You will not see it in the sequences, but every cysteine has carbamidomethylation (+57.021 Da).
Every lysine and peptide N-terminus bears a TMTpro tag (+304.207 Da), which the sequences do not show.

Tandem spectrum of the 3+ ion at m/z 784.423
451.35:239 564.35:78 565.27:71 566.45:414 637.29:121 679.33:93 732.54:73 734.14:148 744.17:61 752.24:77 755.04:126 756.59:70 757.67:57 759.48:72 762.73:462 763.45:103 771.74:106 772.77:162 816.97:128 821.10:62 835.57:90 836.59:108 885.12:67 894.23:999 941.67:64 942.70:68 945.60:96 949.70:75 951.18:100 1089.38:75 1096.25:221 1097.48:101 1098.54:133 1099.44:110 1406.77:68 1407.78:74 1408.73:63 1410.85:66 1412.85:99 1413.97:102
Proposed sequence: YLYVTYNGQEHDIK
Match probability: 99%
PTMs: only the fixed ones
Molecular formula: C96[13C]14H165N21[15N]4O31
Theoretical neutral mass: 2350.2454 Da
Matched intensity: 36%
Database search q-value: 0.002
Order not fixed by the main ion series: Y1-V4, Y6-Q9, E10-H11
Ions assigned: 451.35 y(1); 564.35 y(2); 679.33 y(3); 755.04 y(10)^2; 759.48 b(10)-H2O^2; 894.23 b(12)^2; 945.60 y(5); 951.18 b(13)^2; 1406.77 b(9); 1407.78 y(9); 1408.73 y(9) 13C

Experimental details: Species sampled: Mus musculus. Experimental condition: material: liver; mixed channels: liver from 8 mouse strains (129S1/SvImJ, A/J, C57BL/6J, CAST/EiJ, NOD/ShiLtJ, NZO/HlLtJ, PWK/PhJ, WSB/EiJ). Digestion protease: trypsin. MS2 spectra: CID, acquired on Orbitrap Eclipse. Fragment masses are of low resolution, good to about 0.5 m/z.